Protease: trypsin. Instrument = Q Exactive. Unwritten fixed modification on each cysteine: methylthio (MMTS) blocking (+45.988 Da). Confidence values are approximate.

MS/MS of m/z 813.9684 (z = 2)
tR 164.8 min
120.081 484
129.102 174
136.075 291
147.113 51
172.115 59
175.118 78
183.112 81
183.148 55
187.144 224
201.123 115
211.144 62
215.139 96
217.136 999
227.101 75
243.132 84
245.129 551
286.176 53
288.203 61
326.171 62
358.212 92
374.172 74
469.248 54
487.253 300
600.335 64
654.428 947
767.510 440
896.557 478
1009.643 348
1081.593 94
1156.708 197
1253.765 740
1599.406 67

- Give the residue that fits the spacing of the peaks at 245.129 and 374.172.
  Subtraction gives 129.043, which matches the residue mass of glutamate (E) (129.043).

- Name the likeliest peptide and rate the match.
  MIEPFLEIPVGIIR 99%

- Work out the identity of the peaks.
  217.136,a2+
654.428,y6+
1253.765,y11+
245.129,b2+
120.081,F immonium
896.557,y8+
767.510,y7+
1009.643,y9+
487.253,int. IEPF
1156.708,y10+
215.139,int. IE-CO
358.212,int. PFL
243.132,int. IE
175.118,y1+
227.101,int. EP
374.172,b3+
600.335,int. PFLEI
211.144,int. IP
288.203,y2+
183.148,int. IP-CO

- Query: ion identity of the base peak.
  Peak m/z 217.136 -> a2+: the first 2 residues (MI), charge 1+, minus CO.